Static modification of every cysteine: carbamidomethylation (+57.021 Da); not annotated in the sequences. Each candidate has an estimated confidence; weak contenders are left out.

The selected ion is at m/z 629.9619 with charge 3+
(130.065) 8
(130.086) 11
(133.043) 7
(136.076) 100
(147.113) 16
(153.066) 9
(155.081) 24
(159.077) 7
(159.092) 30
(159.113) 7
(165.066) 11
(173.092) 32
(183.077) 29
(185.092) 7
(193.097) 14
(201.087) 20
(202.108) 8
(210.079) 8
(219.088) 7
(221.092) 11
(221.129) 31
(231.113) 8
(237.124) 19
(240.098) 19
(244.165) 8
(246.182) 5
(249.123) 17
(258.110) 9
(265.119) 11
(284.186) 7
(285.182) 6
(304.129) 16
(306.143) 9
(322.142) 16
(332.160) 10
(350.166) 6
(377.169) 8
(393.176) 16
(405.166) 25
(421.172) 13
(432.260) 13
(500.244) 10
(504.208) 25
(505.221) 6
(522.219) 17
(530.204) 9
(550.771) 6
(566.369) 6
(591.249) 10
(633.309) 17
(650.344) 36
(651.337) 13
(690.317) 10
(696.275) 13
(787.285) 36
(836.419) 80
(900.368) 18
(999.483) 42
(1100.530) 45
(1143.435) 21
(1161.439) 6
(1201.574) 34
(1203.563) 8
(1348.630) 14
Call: (ac)-ASGYTLTSYWM(ox)HWVK
Probability correct: 0.80
Lower-ranked matches: (ac)-ASGYTLTSYW(ox)MHWVK (0.05)
Localization is not certain.
Protein match: HC protein (HC, A0A0C6E3V3)
Species: Mus musculus
Observed mass: 1886.864 Da
Explained peaks, assuming the first:
y1-NH3 130.086
immonium Y 136.076
y1 147.113
immonium W 159.092
a2 173.092
b2-H2O 183.077
b2 201.087
b3-H2O 240.098
y2 246.182
b3 258.110
int GYT-H2O 304.129
int GYT 322.142
y5-NH3++ 350.166
a4 393.176
b4 421.172
y3 432.260
b5-H2O 504.208
b5 522.219

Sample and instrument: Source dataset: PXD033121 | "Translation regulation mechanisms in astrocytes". The material is from Mus musculus. Cleavage enzyme: trypsin. Acquired on Q Exactive HF with HCD.